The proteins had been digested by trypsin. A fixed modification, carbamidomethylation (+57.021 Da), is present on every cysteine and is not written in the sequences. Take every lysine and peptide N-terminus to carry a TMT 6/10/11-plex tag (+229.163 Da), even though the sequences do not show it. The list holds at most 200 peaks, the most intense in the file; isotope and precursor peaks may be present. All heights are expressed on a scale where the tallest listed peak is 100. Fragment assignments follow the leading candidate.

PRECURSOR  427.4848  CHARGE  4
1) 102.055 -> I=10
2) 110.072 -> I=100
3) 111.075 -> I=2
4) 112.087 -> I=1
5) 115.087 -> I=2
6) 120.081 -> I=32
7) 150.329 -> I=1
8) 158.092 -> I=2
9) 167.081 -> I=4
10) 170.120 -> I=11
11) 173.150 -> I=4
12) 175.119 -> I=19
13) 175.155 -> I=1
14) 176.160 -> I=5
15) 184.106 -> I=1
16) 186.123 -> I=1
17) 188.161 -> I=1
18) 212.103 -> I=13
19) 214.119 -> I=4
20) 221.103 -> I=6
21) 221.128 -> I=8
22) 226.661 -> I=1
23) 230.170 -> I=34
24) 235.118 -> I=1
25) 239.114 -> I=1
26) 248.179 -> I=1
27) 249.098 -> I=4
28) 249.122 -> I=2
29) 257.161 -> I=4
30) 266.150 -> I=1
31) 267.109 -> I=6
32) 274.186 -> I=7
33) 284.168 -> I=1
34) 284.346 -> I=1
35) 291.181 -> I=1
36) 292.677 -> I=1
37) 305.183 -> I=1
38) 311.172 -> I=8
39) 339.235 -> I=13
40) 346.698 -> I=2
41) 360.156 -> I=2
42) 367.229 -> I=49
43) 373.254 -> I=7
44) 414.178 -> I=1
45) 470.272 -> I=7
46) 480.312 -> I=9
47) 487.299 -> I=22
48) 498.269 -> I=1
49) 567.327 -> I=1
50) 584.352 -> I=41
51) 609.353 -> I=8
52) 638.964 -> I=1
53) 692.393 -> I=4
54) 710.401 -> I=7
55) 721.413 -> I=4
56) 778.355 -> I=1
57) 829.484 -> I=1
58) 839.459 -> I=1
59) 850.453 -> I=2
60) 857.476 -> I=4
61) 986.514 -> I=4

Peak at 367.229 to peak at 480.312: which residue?
Between the peaks lies a gap of 113.083, matching leucine or isoleucine (L/I), for which the residue mass is 113.084.

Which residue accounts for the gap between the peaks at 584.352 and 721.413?
The gap amounts to 137.061; the matching residue is histidine (H) at residue mass 137.059.

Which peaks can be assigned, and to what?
{"175.12": "y1 +R", "274.19": "y2 +V", "373.25": "y3 +V", "487.30": "y4 +N", "584.35": "y5 +P", "292.68": "y5^2", "721.41": "y6 +H", "850.45": "y7 +E", "367.23": "b1 +H", "480.31": "b2 +L", "609.35": "b3 +E", "305.18": "b3^2", "710.40": "b4 +T", "857.48": "b5 +F", "986.51": "b6 +E", "158.09": "y1-17", "257.16": "y2-17", "470.27": "y4-17", "567.33": "y5-17", "284.17": "y5-17^2", "692.39": "b4-18", "346.70": "b4-18^2", "839.46": "b5-18", "339.24": "a1", "184.11": "int. PN-28", "186.12": "int. NV-28", "212.10": "int. PN", "214.12": "int. NV", "221.13": "int. TF-28", "235.12": "int. HP", "239.11": "int. EH-28", "249.10": "int. EH-18", "249.12": "int. TF", "267.11": "int. EH", "311.17": "int. PNV", "414.18": "int. FEH", "102.06": "E immonium", "110.07": "H immonium", "112.09": "R-17 immonium", "120.08": "F immonium", "230.17": "intact tag", "111.08": "H immonium 13C"}

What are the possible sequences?
HLETFEHPNVVR (confidence 0.99)

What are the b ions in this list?
b1, b2, b3, b4, b5 and b6.

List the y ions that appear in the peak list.
y1, y2, y3, y4, y5, y6 and y7.

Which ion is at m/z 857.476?
That peak, m/z 857.476, is b5: the first 5 residues (HLETF), charge 1+.